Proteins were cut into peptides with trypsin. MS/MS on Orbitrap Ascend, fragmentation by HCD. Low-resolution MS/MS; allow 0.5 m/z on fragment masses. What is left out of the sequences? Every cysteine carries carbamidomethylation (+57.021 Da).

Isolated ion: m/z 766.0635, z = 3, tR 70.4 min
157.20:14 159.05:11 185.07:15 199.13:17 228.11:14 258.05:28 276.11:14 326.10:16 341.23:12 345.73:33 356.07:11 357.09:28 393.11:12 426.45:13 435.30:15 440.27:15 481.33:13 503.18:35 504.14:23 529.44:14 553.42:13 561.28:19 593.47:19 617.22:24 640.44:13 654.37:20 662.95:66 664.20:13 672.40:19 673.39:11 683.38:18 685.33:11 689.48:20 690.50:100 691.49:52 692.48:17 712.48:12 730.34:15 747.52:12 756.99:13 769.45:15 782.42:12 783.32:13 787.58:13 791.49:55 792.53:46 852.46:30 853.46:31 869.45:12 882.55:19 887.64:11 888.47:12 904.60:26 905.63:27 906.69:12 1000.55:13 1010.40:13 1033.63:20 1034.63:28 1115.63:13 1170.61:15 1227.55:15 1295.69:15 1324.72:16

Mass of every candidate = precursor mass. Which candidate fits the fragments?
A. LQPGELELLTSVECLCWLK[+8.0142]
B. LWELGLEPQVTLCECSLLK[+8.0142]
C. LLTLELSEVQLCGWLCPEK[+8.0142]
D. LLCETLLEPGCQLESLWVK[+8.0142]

D fits best. A count of matched b and y ions gives 3 for A, 3 for B, 4 for C and 12 for D.

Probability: 99%
Labelled peaks:
m/z 159.05: immonium W
m/z 199.13: a2
m/z 440.27: y3
m/z 553.42: y4
m/z 617.22: b5
m/z 640.44: y5
m/z 662.95: y11++
m/z 730.34: b6
m/z 769.45: y6
m/z 882.55: y7
m/z 1010.40: y8
m/z 1170.61: y9
m/z 1227.55: y10
m/z 1324.72: y11